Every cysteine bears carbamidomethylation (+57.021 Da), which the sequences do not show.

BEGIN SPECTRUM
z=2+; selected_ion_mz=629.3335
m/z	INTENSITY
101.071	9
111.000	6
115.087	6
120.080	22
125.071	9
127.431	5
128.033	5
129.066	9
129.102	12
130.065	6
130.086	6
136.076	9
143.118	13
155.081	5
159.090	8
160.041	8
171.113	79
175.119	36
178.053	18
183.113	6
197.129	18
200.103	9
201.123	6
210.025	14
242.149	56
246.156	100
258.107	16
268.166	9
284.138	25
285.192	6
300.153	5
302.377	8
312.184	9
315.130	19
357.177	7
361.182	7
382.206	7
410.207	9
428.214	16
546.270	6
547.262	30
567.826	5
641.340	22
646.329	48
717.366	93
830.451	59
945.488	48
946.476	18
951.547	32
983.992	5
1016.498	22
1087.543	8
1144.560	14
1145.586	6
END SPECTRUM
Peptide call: LGAADLAVWDAR
How sure: high
PTMs: none
Formula: C56H88N16O17
Explained intensity: 61%
Cleavages seen: 9 of 11
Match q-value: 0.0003
Neutral mass: 1256.652 Da
Ion assignments: int(GA-CO) at 101.071; int(GA) at 129.066; a2+ at 143.118; immonium W at 159.090; b2+ at 171.113; y1+ at 175.119; int(GAA) at 200.103; b3+ at 242.149; y2+ at 246.156; int(AAD) at 258.107; int(ADL) at 300.153; int(GAAD) at 315.130; y3+ at 361.182; b5-H2O+ at 410.207; b5+ at 428.214; y4+ at 547.262; y5+ at 646.329; y6+ at 717.366; y7+ at 830.451; y10+ at 1087.543

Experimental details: The proteins were cleaved with trypsin. Instrument used: Orbitrap Fusion. Fragments with a clear isotope pattern were recalculated as singly charged ions.